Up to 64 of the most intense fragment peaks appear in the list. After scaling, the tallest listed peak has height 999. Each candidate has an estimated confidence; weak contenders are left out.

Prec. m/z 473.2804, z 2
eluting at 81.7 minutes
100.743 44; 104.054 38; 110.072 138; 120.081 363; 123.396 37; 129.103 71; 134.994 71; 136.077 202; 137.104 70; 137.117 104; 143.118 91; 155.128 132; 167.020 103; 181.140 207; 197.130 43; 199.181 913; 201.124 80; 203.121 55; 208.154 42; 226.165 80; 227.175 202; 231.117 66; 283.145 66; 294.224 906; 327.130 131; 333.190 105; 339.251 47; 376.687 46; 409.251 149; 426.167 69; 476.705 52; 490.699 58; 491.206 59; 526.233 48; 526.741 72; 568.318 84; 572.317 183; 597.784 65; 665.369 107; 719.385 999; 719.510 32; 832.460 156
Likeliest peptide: LIFYDLR(+6) (prob. 95%)
Molecular formula: C40[13C]6H70N10O11
Monoisotopic mass: 944.5427 Da
Error: +3.8 ppm
Bond coverage: 6 of 6
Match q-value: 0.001
Observed mass: 944.546 Da
Order not fixed by the main ion series: none
Peak labels: 120.081: imm(F), 136.077: imm(Y), 181.140: y1, 199.181: a2, 227.175: b2, 294.224: y2, 409.251: y3, 426.167: int(FYD), 572.317: y4, 719.385: y5, 832.460: y6

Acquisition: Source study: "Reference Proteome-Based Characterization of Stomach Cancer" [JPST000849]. Sample from Homo sapiens. Enzyme: trypsin. The fragmentation method was HCD, and the measurements were made on Q Exactive.